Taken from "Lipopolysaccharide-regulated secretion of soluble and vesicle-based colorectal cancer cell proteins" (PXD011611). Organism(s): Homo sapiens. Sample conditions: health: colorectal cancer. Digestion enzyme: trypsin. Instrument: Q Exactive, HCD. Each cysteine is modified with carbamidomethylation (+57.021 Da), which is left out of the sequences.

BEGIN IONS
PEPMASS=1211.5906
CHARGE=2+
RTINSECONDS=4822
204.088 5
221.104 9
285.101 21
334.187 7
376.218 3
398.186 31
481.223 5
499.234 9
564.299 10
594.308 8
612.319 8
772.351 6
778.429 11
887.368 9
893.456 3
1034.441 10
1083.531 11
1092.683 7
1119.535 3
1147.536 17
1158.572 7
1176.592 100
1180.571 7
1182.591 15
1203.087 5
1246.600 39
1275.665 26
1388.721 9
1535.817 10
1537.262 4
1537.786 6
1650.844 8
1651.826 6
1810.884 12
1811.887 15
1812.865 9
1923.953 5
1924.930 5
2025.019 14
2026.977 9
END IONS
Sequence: M[Oxidation]HITLCDFIVPWDTLSTTQK - high
PTMs: oxidation on M1 | Theoretical neutral mass: 2421.1709 Da | Intensity explained: 86% | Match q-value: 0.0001 | Taxon: Homo sapiens | Measured neutral mass: 2421.167 Da | Order not fixed by the main ion series: M1-H2, P11-W12, T14-L15, S16-T17, T18-K20
Fragment ions: {"1176.592": "y10", "1246.600": "b10", "398.186": "b3", "1275.665": "y11", "285.101": "b2", "1147.536": "b9", "1811.887": "y15 isotope", "2025.019": "y17", "1810.884": "y15", "1083.531": "b9-CH4SO", "778.429": "y7", "1034.441": "b8", "1535.817": "y13", "564.299": "y5", "887.368": "b7", "499.234": "b4", "1388.721": "y12", "221.104": "b2-CH4SO", "594.308": "b5-H2O", "1650.844": "y14", "612.319": "b5", "334.187": "b3-CH4SO", "1158.572": "y10-H2O", "772.351": "b6", "481.223": "b4-H2O", "1203.087": "prec-NH3++", "1923.953": "y16", "1119.535": "a9", "893.456": "y8", "376.218": "y3"}